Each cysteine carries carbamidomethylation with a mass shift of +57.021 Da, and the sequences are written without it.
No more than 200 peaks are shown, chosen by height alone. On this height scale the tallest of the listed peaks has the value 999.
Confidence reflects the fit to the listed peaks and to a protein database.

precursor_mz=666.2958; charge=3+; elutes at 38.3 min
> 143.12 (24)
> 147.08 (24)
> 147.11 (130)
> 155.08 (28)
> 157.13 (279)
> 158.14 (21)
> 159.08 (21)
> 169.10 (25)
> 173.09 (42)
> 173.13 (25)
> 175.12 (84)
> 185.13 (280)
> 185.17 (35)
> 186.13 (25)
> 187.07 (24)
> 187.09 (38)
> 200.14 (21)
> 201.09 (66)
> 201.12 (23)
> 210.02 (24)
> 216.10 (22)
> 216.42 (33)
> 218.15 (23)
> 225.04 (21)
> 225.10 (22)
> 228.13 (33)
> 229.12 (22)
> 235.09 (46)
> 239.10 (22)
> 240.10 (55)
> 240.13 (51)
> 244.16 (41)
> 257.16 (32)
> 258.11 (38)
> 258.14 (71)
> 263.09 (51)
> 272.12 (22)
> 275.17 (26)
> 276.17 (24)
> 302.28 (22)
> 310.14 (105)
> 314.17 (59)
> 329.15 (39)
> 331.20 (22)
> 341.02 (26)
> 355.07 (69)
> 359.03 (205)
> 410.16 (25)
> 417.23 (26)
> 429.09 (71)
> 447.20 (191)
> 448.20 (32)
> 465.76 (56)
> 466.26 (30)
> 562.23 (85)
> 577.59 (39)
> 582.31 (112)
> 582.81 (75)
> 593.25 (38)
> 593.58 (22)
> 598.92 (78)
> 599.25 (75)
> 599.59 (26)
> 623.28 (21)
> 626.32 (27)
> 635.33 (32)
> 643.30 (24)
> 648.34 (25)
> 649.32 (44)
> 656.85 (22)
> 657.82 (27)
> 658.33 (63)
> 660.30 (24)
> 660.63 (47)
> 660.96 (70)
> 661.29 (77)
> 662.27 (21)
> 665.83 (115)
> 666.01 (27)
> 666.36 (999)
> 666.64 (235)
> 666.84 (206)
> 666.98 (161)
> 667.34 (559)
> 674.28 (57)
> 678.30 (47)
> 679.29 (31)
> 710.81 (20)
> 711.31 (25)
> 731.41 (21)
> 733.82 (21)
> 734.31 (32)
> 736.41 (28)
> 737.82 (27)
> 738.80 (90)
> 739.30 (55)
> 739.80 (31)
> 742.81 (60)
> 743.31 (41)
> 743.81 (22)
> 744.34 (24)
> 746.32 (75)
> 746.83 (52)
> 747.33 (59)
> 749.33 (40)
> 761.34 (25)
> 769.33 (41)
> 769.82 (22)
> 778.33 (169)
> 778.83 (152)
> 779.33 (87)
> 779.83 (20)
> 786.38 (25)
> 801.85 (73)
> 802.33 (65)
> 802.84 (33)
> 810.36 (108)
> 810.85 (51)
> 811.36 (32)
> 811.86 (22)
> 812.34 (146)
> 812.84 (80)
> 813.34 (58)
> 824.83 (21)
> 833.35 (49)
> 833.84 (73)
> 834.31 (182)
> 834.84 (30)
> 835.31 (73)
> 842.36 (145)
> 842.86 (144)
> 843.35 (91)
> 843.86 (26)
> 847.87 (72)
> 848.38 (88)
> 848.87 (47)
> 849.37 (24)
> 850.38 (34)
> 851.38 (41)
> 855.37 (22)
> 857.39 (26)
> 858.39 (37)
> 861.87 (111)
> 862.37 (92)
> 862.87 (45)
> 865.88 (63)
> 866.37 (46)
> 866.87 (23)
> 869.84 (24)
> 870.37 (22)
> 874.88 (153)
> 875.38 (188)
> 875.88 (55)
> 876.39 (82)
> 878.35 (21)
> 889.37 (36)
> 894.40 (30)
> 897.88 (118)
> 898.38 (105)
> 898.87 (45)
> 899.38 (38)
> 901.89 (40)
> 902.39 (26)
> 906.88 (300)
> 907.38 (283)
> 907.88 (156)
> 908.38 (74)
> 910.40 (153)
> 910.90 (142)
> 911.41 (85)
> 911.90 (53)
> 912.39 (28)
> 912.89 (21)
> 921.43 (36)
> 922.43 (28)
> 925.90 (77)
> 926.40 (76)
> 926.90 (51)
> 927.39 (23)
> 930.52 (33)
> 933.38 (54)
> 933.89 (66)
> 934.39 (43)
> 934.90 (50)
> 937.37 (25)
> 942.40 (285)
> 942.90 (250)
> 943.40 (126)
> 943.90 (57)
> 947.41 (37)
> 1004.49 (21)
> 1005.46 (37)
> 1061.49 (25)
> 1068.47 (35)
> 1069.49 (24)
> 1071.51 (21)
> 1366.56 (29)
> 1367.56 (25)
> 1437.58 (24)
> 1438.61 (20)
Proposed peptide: LAEQAERFDEM[Oxidation]VDHM[Dioxidation]K
Conf.: 90%
Alternative assignments: nothing close
Modifications: oxidation on M11 and dioxidation on M15 | Formula: C82H129N23O31S2 | Precursor mass error: -0.5 ppm | Share of listed intensity explained: 36% | Backbone bonds with an ion: 9 of 15
What each peak is: {"147.11": "y1", "157.13": "a2", "158.14": "a2 isotope", "185.13": "b2", "310.14": "y2", "314.17": "b3", "329.15": "int(AEQ)", "447.20": "y3", "562.23": "y4", "710.81": "y11-CH4SO 2+", "711.31": "y11-CH4SO 2+ isotope", "742.81": "y11 2+", "743.31": "y11 2+ isotope", "743.81": "y11 2+ 2nd isotope", "744.34": "y6-CH4SO", "769.33": "y12-H2O 2+", "769.82": "y12-NH3 2+", "778.33": "y12 2+", "778.83": "y12 2+ isotope", "779.33": "y12 2+ 2nd isotope", "779.83": "y12 2+ 3rd isotope", "810.36": "y13-CH4SO 2+", "833.35": "y13-H2O 2+", "833.84": "y13-NH3 2+", "842.36": "y13 2+", "842.86": "y13 2+ isotope", "843.35": "y13 2+ 2nd isotope", "843.86": "y13 2+ 3rd isotope", "874.88": "y14-CH4SO 2+", "875.38": "y14-CH4SO 2+ isotope", "875.88": "y14-CH4SO 2+ 2nd isotope", "897.88": "y14-H2O 2+", "898.38": "y14-H2O 2+ isotope", "906.88": "y14 2+", "907.38": "y14 2+ isotope", "907.88": "y14 2+ 2nd isotope", "908.38": "y14 2+ 3rd isotope", "910.40": "y15-CH4SO 2+", "910.90": "y15-CH4SO 2+ isotope", "942.40": "y15 2+", "942.90": "y15 2+ isotope", "943.40": "y15 2+ 2nd isotope", "943.90": "y15 2+ 3rd isotope"}

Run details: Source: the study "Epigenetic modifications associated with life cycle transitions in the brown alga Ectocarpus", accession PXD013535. Sample: Ectocarpus siliculosus. Experimental condition: strain: Ec32; material: histones from isolated nuclei; extract: acid-extracted histones, SDS-PAGE gel band, protease digest. enzyme=trypsin. For these measurements the instrument was Q Exactive HF-X and fragmentation was done by HCD.